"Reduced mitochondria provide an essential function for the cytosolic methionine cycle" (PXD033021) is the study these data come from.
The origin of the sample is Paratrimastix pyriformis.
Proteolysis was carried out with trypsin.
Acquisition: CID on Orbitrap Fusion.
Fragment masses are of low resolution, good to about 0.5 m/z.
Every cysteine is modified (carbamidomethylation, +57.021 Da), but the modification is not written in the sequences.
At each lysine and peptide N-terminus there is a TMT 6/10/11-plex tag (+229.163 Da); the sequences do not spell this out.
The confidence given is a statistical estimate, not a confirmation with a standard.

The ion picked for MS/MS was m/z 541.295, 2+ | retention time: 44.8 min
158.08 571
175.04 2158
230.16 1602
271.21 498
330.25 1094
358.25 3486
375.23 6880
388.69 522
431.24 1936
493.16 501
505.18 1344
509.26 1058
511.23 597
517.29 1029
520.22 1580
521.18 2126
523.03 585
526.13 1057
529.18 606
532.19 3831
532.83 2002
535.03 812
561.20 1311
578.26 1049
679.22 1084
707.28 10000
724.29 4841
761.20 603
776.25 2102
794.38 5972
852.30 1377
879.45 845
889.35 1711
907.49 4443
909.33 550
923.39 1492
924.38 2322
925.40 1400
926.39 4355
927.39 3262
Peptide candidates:
1. QYGESIR (very high, 99%)
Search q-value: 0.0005
Neutral mass: 1080.575 Da
Order taken from the database: none
Explained peaks: y1 at 175.04; y3 at 375.23; y6 at 724.29; b1 at 358.25; b2 at 521.18; b3 at 578.26; b4 at 707.28; b5 at 794.38; b6 at 907.49; y1-NH3 at 158.08; y2-NH3 at 271.21; b5-H2O at 776.25; b6-H2O at 889.35; a1 at 330.25; a2 at 493.16; a6 at 879.45; y5 or b3-NH3 at 561.20; precursor-H2O²⁺ at 532.19